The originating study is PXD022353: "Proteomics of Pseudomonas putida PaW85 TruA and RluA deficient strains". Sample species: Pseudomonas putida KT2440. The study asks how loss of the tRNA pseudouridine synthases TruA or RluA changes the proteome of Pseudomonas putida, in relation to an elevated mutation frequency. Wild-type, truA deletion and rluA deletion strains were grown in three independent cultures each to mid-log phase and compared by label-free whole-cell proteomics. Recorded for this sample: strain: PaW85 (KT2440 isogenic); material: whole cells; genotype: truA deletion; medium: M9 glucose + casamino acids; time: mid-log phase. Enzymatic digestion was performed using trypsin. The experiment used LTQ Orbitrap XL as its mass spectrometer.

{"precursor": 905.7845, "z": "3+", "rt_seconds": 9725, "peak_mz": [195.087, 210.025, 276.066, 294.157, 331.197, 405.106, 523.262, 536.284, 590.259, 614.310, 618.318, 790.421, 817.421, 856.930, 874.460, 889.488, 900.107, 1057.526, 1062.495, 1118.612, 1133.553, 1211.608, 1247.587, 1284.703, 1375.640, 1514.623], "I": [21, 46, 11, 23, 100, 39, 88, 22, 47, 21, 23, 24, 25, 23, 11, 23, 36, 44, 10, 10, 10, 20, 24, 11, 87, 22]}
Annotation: [(618.32, "y5"), (1062.50, "y9"), (1133.55, "y10"), (1247.59, "y11"), (1375.64, "y13"), (1211.61, "y22^2"), (195.09, "b2"), (294.16, "b3"), (536.28, "b5"), (614.31, "b11^2"), (900.11, "p-NH3^3")]
Proposed peptide: HGVLEKFGVEMIGANADTIDKAEDR (prob. 90%)
Theoretical neutral mass: 2714.3334 Da; Cleavages seen: 9 of 24; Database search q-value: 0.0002; Protein's organism: Pseudomonas putida; Precursor neutral mass: 2714.332 Da